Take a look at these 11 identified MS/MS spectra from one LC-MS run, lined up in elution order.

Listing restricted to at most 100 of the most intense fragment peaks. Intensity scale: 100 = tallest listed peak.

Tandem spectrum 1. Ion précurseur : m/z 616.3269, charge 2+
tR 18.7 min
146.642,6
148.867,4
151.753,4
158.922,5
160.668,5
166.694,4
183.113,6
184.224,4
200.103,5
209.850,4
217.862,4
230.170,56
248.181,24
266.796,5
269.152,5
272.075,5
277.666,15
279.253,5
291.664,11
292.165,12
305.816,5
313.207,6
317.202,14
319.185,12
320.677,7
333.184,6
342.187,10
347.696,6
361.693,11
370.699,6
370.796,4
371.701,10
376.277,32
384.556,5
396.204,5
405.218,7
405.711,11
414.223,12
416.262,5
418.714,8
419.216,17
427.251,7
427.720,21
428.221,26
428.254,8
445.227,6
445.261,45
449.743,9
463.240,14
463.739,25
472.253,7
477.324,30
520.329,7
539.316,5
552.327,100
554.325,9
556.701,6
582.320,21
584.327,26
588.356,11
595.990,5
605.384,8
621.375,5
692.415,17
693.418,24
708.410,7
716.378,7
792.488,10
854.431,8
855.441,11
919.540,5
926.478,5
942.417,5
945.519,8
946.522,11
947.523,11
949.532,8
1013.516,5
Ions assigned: 376.277 = y1 | 520.329 = y3 | 621.375 = y4 | 708.410 = y5 | 855.441 = y6 | 428.221 = y6++ | 419.216 = y6-H2O++ | 584.327 = p-CH4SO++ | 230.170 = cleaved tag
Assignment: (+229.16)-M(+15.99)M(+15.99)STGSK(+229.16)
Chance of being right: 90%
Close rivals: none in contention
Formula: C44[13C]8H92N10[15N]2O17S2
Matched intensity: 20%
Cleavages seen: 5 of 6
Source protein: Carboxypeptidase D (Cpd, O89001)
Location: 1347-1353
Probably mixed in: (+229.16)-SQHTGNAQVSQTK(+229.16) (3+), giving 445.261 = b2 | 477.324 = y2 | 582.320 = b3 | 605.384 = y3 | 692.415 = y4 | 854.431 = b6 | 919.540 = y6

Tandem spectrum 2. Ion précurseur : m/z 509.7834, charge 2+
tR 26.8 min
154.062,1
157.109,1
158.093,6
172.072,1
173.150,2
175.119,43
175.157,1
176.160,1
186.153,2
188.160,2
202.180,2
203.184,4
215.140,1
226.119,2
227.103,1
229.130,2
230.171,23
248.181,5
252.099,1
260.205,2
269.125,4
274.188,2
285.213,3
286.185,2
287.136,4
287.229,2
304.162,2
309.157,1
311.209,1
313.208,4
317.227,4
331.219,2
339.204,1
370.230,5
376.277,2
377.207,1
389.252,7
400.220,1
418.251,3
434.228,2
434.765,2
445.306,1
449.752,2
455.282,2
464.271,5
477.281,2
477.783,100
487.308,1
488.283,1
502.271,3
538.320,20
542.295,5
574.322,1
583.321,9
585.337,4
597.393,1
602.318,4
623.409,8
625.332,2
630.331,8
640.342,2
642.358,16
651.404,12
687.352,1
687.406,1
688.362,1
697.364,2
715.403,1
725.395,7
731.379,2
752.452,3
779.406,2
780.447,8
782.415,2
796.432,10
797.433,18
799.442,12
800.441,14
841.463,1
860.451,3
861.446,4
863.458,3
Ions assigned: 175.119 = y1 | 304.162 = y2 | 488.283 = y4 | 585.337 = y5 | 642.358 = y6 | 377.207 = b1 | 434.228 = b2 | 602.318 = b4 | 715.403 = b5 | 157.109 = y1-H2O | 158.093 = y1-NH3 | 287.136 = y2-NH3 | 400.220 = y3-NH3 | 625.332 = y6-NH3 | 370.230 = b2-CH4SO | 538.320 = b4-CH4SO | 651.404 = b5-CH4SO | 780.447 = b6-CH4SO | 574.322 = a4 | 687.406 = a5 | 477.783 = p-CH4SO++ | 230.171 = cleaved tag
Assignment: (+229.16)-M(+15.99)GPAIER
Chance of being right: 98%
Close rivals: none in contention
Formula: C40[13C]4H76N11[15N]O13S
Matched intensity: 56%
Cleavages seen: 6 of 6

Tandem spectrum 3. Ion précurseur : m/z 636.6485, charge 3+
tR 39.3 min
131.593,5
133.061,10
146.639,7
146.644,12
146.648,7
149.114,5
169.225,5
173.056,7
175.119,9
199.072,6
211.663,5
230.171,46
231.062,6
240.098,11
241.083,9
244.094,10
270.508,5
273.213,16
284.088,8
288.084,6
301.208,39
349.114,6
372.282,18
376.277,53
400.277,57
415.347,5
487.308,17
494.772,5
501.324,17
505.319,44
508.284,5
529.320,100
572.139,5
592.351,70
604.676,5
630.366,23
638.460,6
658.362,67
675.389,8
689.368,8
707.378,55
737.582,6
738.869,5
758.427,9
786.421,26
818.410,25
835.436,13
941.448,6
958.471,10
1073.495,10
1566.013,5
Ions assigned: 376.277 = y1 | 505.319 = y2 | 592.351 = y3 | 707.378 = y4 | 835.436 = y5 | 301.208 = b1 | 400.277 = b2 | 529.320 = b3 | 658.362 = b4 | 786.421 = b5 | 958.471 = b7 | 1073.495 = b8 | 487.308 = y2-H2O | 689.368 = y4-H2O | 818.410 = y5-NH3 | 941.448 = b7-NH3 | 273.213 = a1 | 372.282 = a2 | 501.324 = a3 | 630.366 = a4 | 758.427 = a5 | 173.056 = GD internal | 231.062 = DD internal | 244.094 = DQ internal | 288.084 = GDD internal | 230.171 = cleaved tag
Assignment: (+229.16)-AVEEQGDDQDSEK(+229.16)
Chance of being right: 99%
Close rivals: none in contention
Formula: C72[13C]8H128N18[15N]2O33
Matched intensity: 82%
Cleavages seen: 11 of 12
Source protein: Heterogeneous nuclear ribonucleoprotein U-like protein 2 (Hnrnpul2, Q00PI9)
Location: 173-185

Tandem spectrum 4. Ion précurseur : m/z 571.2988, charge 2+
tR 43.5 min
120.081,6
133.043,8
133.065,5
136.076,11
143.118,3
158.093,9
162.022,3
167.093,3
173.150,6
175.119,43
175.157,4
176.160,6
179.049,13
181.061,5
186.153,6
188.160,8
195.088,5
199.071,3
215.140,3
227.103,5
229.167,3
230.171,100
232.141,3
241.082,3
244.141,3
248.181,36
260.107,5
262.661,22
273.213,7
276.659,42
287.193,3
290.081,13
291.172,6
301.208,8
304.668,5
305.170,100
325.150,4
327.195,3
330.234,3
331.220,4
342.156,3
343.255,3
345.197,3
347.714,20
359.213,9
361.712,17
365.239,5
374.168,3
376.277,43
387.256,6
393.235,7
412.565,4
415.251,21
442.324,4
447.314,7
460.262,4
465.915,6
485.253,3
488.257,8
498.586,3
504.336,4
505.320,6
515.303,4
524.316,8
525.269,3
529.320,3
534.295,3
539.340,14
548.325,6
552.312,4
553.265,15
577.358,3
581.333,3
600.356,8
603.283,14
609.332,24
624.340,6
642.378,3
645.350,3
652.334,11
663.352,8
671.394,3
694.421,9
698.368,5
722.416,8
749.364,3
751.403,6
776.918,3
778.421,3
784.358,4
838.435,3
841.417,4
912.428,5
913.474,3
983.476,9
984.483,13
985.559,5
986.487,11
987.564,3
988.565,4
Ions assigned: 175.119 = y1 | 749.364 = y6 | 393.235 = b1 | 553.265 = b2 | 652.334 = b3 | 751.403 = b4 | 838.435 = b5 | 158.093 = y1-NH3 | 374.168 = y3-NH3 | 365.239 = a1 | 525.269 = a2 | 624.340 = a3 | 133.043 = imm. C(cam) | 136.076 = imm. Y | 230.171 = cleaved tag
Assignment: (+229.16)-YC(+57.02)VVSER
Chance of being right: 90%
Close rivals: none in contention
Formula: C46[13C]4H81N12[15N]O15S
Matched intensity: 24%
Cleavages seen: 6 of 6
Source protein: Netrin-1 (Ntn1, O09118)
Location: 77-83

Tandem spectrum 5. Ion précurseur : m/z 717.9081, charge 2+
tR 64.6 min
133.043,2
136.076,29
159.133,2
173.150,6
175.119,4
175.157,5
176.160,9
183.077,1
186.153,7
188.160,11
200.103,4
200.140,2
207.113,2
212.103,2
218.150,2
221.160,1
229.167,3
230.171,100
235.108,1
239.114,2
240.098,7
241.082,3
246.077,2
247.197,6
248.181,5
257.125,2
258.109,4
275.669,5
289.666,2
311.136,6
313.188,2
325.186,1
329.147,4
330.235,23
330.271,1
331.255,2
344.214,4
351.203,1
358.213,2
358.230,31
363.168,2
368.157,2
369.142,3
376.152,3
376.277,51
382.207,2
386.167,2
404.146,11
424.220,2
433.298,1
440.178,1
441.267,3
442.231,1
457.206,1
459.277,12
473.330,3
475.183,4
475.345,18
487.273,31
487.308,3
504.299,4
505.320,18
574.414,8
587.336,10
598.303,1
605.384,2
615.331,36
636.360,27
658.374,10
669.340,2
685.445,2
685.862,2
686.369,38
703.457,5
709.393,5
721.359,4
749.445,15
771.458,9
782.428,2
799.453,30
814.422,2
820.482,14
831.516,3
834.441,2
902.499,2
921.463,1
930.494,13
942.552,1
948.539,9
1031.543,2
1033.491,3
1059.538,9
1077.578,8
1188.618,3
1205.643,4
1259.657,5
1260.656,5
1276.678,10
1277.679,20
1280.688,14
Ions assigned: 376.277 = y1 | 505.320 = y2 | 636.360 = y3 | 749.445 = y4 | 820.482 = y5 | 948.539 = y6 | 1077.578 = y7 | 358.230 = b1 | 487.273 = b2 | 615.331 = b3 | 686.369 = b4 | 799.453 = b5 | 930.494 = b6 | 1059.538 = b7 | 487.308 = y2-H2O | 598.303 = b3-NH3 | 669.340 = b4-NH3 | 782.428 = b5-NH3 | 330.235 = a1 | 459.277 = a2 | 587.336 = a3 | 658.374 = a4 | 771.458 = a5 | 902.499 = a6 | 1031.543 = a7 | 709.393 = p-NH3++ | 200.103 = QA internal | 240.098 = EQ-H2O internal | 258.109 = EQ internal | 311.136 = EQA-H2O internal | 313.188 = QAL internal | 329.147 = EQA internal | 442.231 = EQAL internal | 230.171 = cleaved tag
Assignment: (+229.16)-QEQALMEK(+229.16)
Chance of being right: 99%
Close rivals: none in contention
Formula: C56[13C]8H109N13[15N]2O19S
Matched intensity: 65%
Cleavages seen: 7 of 7
Source protein: Formin-like protein 2 (Fmnl2, A2APV2)
Location: 993-1000

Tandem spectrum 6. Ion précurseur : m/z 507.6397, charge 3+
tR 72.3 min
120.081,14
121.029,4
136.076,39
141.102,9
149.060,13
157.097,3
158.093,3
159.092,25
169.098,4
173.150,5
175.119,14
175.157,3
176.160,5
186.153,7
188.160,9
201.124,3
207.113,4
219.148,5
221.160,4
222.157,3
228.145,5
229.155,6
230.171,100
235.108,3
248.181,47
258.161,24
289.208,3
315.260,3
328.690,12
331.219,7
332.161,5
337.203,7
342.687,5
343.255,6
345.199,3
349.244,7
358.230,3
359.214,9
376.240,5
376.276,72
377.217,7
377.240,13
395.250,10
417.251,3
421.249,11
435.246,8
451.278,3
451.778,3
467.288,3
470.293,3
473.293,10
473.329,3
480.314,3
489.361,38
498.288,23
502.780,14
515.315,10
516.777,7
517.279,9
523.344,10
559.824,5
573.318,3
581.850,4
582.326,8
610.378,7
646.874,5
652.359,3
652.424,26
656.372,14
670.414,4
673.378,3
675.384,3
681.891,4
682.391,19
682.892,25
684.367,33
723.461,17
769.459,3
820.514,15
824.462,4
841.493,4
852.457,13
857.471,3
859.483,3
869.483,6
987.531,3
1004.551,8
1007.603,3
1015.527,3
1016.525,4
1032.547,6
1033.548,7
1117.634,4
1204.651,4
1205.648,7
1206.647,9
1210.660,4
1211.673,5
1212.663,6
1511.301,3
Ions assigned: 376.276 = y1 | 489.361 = y2 | 652.424 = y3 | 723.461 = y4 | 820.514 = y5 | 581.850 = y7++ | 359.214 = b1 | 515.315 = b2 | 258.161 = b2++ | 869.483 = b5 | 435.246 = b5++ | 1032.547 = b6 | 516.777 = b6++ | 573.318 = b7++ | 498.288 = b2-NH3 | 684.367 = b3-NH3 | 342.687 = b3-NH3++ | 852.457 = b5-NH3 | 1015.527 = b6-NH3 | 331.219 = a1 | 841.493 = a5 | 1004.551 = a6 | 332.161 = PAY internal | 136.076 = imm. Y | 159.092 = imm. W | 230.171 = cleaved tag | 1033.548 = b6 isotope
Assignment: (+229.16)-ERWPAYIK(+229.16)
Chance of being right: 99%
Close rivals: none in contention
Formula: C67[13C]8H115N15[15N]2O16
Matched intensity: 51%
Cleavages seen: 7 of 7
Source protein: ATP-dependent DNA/RNA helicase DHX36 (Dhx36, Q8VHK9)
Location: 434-441

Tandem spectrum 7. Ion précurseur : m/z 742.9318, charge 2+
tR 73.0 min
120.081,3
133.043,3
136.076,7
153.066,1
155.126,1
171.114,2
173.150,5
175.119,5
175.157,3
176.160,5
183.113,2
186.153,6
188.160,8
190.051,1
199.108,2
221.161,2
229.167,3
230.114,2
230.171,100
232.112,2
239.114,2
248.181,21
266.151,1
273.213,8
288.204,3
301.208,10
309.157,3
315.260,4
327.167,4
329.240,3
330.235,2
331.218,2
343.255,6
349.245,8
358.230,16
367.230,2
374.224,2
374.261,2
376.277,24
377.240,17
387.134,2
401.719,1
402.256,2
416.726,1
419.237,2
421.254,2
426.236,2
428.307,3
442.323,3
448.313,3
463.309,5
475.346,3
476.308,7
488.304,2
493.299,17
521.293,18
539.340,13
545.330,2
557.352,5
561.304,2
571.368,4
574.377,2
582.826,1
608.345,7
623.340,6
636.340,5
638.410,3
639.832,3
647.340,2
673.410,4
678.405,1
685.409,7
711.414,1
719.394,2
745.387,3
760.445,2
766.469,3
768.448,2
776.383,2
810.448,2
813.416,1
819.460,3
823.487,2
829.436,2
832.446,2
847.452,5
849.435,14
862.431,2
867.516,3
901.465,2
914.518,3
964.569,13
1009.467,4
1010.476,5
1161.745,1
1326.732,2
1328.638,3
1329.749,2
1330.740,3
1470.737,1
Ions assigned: 376.277 = y1 | 539.340 = y2 | 638.410 = y3 | 766.469 = y4 | 867.516 = y5 | 964.569 = y6 | 301.208 = b1 | 358.230 = b2 | 521.293 = b3 | 719.394 = b5 | 847.452 = b6 | 829.436 = b6-H2O | 273.213 = a1 | 330.235 = a2 | 493.299 = a3 | 819.460 = a6 | 309.157 = PTQ-H2O internal | 327.167 = PTQ internal | 426.236 = PTQV internal | 136.076 = imm. Y | 230.171 = cleaved tag
Assignment: (+229.16)-AGYPTQVYK(+229.16)
Chance of being right: 99%
Close rivals: none in contention
Formula: C64[13C]8H111N13[15N]2O18
Matched intensity: 49%
Cleavages seen: 8 of 8
Source protein: Signal-induced proliferation-associated 1-like protein 3 (Sipa1l3, G3X9J0)
Location: 1403-1411
Probably mixed in: (+229.16)-LVEPGSPAEK(+229.16) (2+), giving 442.323 = b2 | 571.368 = b3 | 673.410 = y4 | 760.445 = y5 | 914.518 = y7

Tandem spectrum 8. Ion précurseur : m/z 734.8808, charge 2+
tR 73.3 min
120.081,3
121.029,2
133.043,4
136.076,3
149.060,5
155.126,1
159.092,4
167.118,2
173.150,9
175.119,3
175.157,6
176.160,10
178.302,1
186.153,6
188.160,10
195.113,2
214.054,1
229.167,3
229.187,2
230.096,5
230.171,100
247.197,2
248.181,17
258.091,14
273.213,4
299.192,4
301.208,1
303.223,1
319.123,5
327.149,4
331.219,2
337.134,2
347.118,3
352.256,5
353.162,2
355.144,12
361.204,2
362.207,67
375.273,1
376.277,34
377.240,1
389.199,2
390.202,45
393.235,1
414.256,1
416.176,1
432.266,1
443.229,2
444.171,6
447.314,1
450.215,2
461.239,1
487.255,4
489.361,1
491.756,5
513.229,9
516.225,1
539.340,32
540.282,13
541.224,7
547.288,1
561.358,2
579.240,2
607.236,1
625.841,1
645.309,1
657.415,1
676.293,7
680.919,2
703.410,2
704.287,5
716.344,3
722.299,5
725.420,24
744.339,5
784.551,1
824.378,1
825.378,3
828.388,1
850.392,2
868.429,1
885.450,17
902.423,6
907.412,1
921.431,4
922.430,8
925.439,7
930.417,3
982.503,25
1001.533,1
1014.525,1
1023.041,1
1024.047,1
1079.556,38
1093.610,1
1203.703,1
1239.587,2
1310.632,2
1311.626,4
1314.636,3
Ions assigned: 376.277 = y1 | 539.340 = y2 | 725.420 = y3 | 885.450 = y4 | 443.229 = y4++ | 982.503 = y5 | 491.756 = y5++ | 1079.556 = y6 | 540.282 = y6++ | 390.202 = b1 | 487.255 = b2 | 744.339 = b4 | 930.417 = b5 | 868.429 = y4-NH3 | 362.207 = a1 | 716.344 = a4 | 902.423 = a5 | 167.118 = PP-CO internal | 195.113 = PP internal | 230.096 = PC(+57.02)-CO internal | 258.091 = PC(+57.02) internal | 319.123 = C(+57.02)W-CO internal | 347.118 = C(+57.02)W internal | 355.144 = PPC(+57.02) internal | 444.171 = PC(+57.02)W internal | 541.224 = PPC(+57.02)W internal | 607.236 = PC(+57.02)WY internal | 704.287 = PPC(+57.02)WY internal | 133.043 = imm. C(cam) | 136.076 = imm. Y | 159.092 = imm. W | 230.171 = cleaved tag
Assignment: (+229.16)-C(+57.02)PPC(+57.02)WYK(+229.16)
Chance of being right: 99%
Close rivals: none in contention
Formula: C62[13C]8H103N13[15N]2O15S2
Matched intensity: 70%
Cleavages seen: 6 of 6

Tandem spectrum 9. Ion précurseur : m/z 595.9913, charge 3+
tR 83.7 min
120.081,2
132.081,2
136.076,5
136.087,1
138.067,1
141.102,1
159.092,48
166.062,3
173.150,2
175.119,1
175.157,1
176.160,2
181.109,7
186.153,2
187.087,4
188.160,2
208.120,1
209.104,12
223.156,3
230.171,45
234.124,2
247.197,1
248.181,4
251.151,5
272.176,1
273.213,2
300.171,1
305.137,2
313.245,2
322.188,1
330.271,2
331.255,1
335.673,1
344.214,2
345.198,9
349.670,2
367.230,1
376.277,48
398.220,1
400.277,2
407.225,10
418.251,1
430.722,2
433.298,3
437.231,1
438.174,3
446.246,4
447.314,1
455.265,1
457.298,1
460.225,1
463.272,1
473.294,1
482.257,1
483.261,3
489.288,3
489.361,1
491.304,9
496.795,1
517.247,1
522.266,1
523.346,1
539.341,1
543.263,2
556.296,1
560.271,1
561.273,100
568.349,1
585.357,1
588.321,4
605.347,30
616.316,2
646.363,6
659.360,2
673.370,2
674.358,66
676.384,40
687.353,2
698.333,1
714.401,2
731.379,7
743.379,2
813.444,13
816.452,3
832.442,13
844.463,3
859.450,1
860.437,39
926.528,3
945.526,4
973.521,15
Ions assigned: 376.277 = y1 | 491.304 = y2 | 605.347 = y3 | 676.384 = y4 | 813.444 = y5 | 407.225 = y5++ | 926.528 = y6 | 345.198 = b1 | 446.246 = b2 | 561.273 = b3 | 674.358 = b4 | 860.437 = b5 | 973.521 = b6 | 473.294 = y2-H2O | 588.321 = y3-NH3 | 659.360 = y4-NH3 | 398.220 = y5-H2O++ | 543.263 = b3-H2O | 418.251 = a2 | 646.363 = a4 | 832.442 = a5 | 945.526 = a6 | 181.109 = HA-CO internal | 209.104 = HA internal | 223.156 = LH-CO internal | 251.151 = LH internal | 272.176 = IW-CO internal | 300.171 = IW internal | 322.188 = LHA internal | 437.231 = WLH internal | 438.174 = HAND internal | 159.092 = imm. W | 230.171 = cleaved tag
Assignment: (+229.16)-DTDIWLHANDK(+229.16)
Chance of being right: 99%
Close rivals: none in contention
Formula: C74[13C]8H126N18[15N]2O24
Matched intensity: 83%
Cleavages seen: 10 of 10
Source protein: Interleukin-33 (Il33, Q8BVZ5)
Location: 188-198

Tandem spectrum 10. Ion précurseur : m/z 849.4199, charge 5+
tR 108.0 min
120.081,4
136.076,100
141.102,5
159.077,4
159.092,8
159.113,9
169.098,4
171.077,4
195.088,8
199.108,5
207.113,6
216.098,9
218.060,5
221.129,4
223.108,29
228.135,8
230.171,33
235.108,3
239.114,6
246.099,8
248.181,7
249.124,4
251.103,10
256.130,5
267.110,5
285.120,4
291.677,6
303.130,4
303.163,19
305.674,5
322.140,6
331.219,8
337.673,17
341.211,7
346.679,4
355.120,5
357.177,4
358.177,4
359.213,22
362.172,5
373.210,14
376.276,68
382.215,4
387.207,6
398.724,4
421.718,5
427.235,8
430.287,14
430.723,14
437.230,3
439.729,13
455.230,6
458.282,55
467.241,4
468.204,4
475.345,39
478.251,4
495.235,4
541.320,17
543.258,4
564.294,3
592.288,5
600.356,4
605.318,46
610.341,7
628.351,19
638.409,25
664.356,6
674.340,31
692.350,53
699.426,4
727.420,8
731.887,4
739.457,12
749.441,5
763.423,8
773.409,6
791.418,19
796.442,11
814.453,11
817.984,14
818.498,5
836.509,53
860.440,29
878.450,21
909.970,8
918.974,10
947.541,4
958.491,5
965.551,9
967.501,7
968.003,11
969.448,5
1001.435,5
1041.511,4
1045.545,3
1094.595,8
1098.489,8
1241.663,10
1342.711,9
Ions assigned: 376.276 = y1 | 475.345 = y2 | 638.409 = y3 | 739.457 = y4 | 836.509 = y5 | 965.551 = y6 | 1094.595 = y7 | 1241.663 = y8 | 1342.711 = y9 | 918.974 = y13++ | 967.501 = y14++ | 359.213 = b1 | 458.282 = b2 | 605.318 = b3 | 692.350 = b4 | 791.418 = b5 | 878.450 = b6 | 1041.511 = b7 | 818.498 = y5-H2O | 947.541 = y6-H2O | 909.970 = y13-H2O++ | 958.491 = y14-H2O++ | 541.320 = b3-CH4SO | 628.351 = b4-CH4SO | 674.340 = b4-H2O | 727.420 = b5-CH4SO | 773.409 = b5-H2O | 814.453 = b6-CH4SO | 860.440 = b6-H2O | 331.219 = a1 | 430.287 = a2 | 664.356 = a4 | 763.423 = a5 | 159.077 = AS internal | 195.088 = HG internal | 199.108 = PT internal | 207.113 = YA-CO internal | 216.098 = TN internal | 218.060 = GC(+57.02) internal | 221.129 = TF-CO internal | 223.108 = SY-CO internal | 228.135 = NL internal | 235.108 = YA internal | 239.114 = HT internal | 249.124 = TF internal | 251.103 = SY internal | 285.120 = STN-H2O internal | 303.130 = STN internal | 322.140 = SYA internal | 355.120 = HGC(+57.02) internal | 357.177 = NLE internal | 358.177 = PPY internal | 362.172 = PTY internal | 437.230 = WLH internal | 455.230 = PPPY internal | 468.204 = LHGC(+57.02) internal | 495.235 = PPYH internal | 543.258 = NLEW internal | 592.288 = PPPYH internal | 120.081 = imm. F | 136.076 = imm. Y | 159.092 = imm. W | 230.171 = cleaved tag | 968.003 = y14++ isotope
Assignment: (+229.16)-EVM(+15.99)SVSYASTNLEWLHGC(+57.02)PPPYHTFEEPTYVK(+229.16)
Chance of being right: 99%
Close rivals: none in contention
Formula: C188[13C]8H286N42[15N]2O57S2
Matched intensity: 79%
Cleavages seen: 18 of 31

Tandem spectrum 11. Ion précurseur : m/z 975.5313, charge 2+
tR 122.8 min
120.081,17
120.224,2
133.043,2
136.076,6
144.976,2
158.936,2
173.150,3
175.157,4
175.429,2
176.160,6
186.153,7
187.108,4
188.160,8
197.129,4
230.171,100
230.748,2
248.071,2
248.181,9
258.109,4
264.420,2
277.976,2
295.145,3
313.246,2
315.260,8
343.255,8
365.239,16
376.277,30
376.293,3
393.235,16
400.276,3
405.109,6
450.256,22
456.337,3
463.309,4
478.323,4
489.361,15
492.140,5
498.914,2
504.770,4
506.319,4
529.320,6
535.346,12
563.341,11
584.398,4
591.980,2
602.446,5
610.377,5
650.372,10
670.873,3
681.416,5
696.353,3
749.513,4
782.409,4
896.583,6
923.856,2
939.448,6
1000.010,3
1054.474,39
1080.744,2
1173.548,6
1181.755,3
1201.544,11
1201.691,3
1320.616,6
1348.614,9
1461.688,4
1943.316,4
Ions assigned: 376.277 = y1 | 489.361 = y2 | 602.446 = y3 | 749.513 = y4 | 896.583 = y5 | 393.235 = b1 | 450.256 = b2 | 563.341 = b3 | 650.372 = b4 | 939.448 = b6 | 1054.474 = b7 | 1201.544 = b8 | 1348.614 = b9 | 1461.688 = b10 | 365.239 = a1 | 535.346 = a3 | 1173.548 = a8 | 1320.616 = a9 | 248.071 = SC(+57.02) internal | 295.145 = FF internal | 405.109 = C(+57.02)ED internal | 492.140 = SC(+57.02)ED internal | 120.081 = imm. F | 133.043 = imm. C(cam) | 136.076 = imm. Y | 230.171 = cleaved tag
Assignment: (+229.16)-YGLSC(+57.02)EDFFILK(+229.16)
Chance of being right: 99%
Close rivals: none in contention
Formula: C86[13C]8H142N16[15N]2O24S
Matched intensity: 70%
Cleavages seen: 10 of 11
Source protein: N-acyl-phosphatidylethanolamine-hydrolyzing phospholipase D (Napepld, Q8BH82)
Location: 368-379

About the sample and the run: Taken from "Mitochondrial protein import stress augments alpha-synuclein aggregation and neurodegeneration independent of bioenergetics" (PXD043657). The sample was obtained from Mus musculus. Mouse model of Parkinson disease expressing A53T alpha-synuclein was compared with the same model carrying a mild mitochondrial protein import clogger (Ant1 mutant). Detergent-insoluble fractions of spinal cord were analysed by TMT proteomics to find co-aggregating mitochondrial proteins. Sample details: material: spinal cord, Triton X-100 insoluble fraction; extract: 0.5% Triton X-100 insoluble fraction. Enzyme: trypsin. Recorded on Orbitrap Fusion Lumos.